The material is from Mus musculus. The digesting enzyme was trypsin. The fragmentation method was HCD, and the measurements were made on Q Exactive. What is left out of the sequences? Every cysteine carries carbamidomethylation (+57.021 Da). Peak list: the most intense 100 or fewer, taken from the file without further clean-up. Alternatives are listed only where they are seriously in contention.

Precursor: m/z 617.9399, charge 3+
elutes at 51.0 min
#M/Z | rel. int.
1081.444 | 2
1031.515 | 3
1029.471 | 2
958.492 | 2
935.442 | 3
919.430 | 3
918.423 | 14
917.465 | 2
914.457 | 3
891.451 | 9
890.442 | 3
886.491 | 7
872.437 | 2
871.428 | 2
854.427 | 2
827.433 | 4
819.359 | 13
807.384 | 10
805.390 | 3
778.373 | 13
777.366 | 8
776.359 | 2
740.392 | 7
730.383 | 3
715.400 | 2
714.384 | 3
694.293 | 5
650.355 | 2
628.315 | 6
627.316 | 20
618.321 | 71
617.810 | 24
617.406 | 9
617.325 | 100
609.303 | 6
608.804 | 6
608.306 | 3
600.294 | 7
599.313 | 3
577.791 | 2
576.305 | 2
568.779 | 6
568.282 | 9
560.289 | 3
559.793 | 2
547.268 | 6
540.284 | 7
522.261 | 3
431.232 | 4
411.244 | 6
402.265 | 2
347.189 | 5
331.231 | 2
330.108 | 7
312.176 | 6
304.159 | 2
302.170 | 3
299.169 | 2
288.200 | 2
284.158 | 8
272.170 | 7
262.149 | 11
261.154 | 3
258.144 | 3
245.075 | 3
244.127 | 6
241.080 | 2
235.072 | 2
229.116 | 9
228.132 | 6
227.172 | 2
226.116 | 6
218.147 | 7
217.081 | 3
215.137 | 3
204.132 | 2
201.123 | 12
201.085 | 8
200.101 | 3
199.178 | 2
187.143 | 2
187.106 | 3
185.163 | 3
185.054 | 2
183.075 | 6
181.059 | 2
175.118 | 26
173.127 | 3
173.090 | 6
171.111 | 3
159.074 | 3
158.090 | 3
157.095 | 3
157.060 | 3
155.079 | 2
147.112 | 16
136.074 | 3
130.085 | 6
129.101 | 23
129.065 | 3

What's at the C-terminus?
Arginine, symbol R.

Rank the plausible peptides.
IGSM(+15.99)SDESDSSLSEVHR (confidence 99%)

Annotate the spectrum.
175.12 y1+, 312.18 y2+, 411.24 y3+, 540.28 y4+, 627.32 y5+, 740.39 y6+, 827.43 y7+, 914.46 y8+, 171.11 b2+, 258.14 b3+, 158.09 y1-NH3+, 628.32 y5+ M+1

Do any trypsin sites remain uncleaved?
None were missed.